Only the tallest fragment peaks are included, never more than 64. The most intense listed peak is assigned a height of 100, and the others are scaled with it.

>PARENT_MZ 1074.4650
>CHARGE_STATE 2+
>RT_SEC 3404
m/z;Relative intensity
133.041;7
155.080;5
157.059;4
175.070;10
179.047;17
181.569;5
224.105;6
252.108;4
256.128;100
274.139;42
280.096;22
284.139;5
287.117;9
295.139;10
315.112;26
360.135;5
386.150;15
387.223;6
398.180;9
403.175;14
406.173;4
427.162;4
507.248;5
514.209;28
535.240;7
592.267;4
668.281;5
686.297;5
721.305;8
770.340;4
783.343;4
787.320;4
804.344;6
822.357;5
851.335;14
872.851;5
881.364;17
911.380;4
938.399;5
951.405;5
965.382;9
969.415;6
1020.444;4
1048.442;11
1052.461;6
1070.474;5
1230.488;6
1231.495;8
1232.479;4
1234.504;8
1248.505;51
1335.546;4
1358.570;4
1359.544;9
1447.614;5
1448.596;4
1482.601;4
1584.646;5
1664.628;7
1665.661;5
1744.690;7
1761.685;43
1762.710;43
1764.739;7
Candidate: SSVLPGC(+57.02)AQPWNHGETFTC(+57.02)
How sure: 99%
Mods: carbamidomethylation on C7 and carbamidomethylation on C19 | Molecular formula: C92H134N26O30S2 | Precursor error: -2.1 ppm | Share of listed intensity explained: 70% | Cleavages seen: 11 of 18 | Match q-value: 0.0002 | Precursor neutral mass: 2146.915 Da | Residues the ladder does not order: G6-C7, A8-Q9, P10-W11, H13-T16
Fragment annotation: 179.047 y1; 280.096 y2; 427.162 y3; 851.335 y7; 965.382 y8; 1248.505 y10; 1447.614 y12; 1664.628 y14; 1761.685 y15; 881.364 y15^2; 175.070 b2; 274.139 b3; 387.223 b4; 1230.488 y10-18; 1231.495 y10-17; 1358.570 y11-18; 1359.544 y11-17; 1744.690 y15-17; 872.851 y15-17^2; 157.059 b2-18; 256.128 b3-18; 155.080 PG internal; 252.108 NH internal; 284.139 PW internal; 315.112 PGC(+57.02) internal; 360.135 C(+57.02)AQ internal; 386.150 PGC(+57.02)A internal; 398.180 PWN internal; 514.209 PGC(+57.02)AQ internal; 535.240 PWNH internal; 721.305 PWNHGE internal; 133.041 imm(C(cam))

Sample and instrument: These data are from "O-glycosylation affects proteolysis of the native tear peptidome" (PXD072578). Derived from Homo sapiens. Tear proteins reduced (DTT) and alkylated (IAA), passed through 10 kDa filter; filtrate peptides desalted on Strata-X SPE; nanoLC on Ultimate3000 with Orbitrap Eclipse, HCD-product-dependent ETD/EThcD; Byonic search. Was there a digestion step? No, the peptides were measured without protease treatment. Setup: Orbitrap Eclipse, HCD.